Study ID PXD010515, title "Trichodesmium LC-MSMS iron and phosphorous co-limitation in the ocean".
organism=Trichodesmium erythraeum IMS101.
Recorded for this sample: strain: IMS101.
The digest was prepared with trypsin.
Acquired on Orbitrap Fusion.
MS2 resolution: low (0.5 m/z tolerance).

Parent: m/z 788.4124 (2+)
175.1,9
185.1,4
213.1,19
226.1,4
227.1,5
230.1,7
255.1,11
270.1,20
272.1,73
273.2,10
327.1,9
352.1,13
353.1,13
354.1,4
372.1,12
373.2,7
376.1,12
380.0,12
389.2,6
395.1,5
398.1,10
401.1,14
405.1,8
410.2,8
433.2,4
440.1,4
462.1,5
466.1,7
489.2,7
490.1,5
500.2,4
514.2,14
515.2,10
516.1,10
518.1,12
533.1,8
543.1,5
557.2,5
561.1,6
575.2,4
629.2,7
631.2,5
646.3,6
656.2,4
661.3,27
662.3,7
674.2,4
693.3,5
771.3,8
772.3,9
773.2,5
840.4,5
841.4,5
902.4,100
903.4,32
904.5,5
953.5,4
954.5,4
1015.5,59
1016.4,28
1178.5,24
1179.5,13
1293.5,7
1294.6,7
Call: AGGPDYLLQFLEPR (99%)
Elemental formula: C73H110N18O21
Theoretical neutral mass: 1574.8093 Da
Bonds covered: 9 of 13
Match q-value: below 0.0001
Protein: L-glutamate gamma-semialdehyde dehydrogenase (Tery_3446, Q10YY5)
Protein's organism: Trichodesmium erythraeum
Stretches of unproven order: A1-P4, L8-Q9
Fragment matches: [(175.1, "y1"), (255.1, "a4 or y2-NH3"), (272.1, "y2"), (380.0, "b5-H2O"), (398.1, "b5"), (401.1, "y3"), (514.2, "y4"), (533.1, "a6"), (543.1, "b6-H2O"), (561.1, "b6"), (646.3, "a7"), (656.2, "b7-H2O"), (661.3, "y5"), (662.3, "y5 isotope"), (674.2, "b7"), (771.3, "y6-H2O"), (772.3, "y6-NH3"), (773.2, "y6-NH3 isotope"), (902.4, "y7"), (903.4, "y7 isotope"), (1015.5, "y8"), (1016.4, "y8 isotope"), (1178.5, "y9"), (1179.5, "y9 isotope"), (1293.5, "y10"), (1294.6, "y10 isotope")]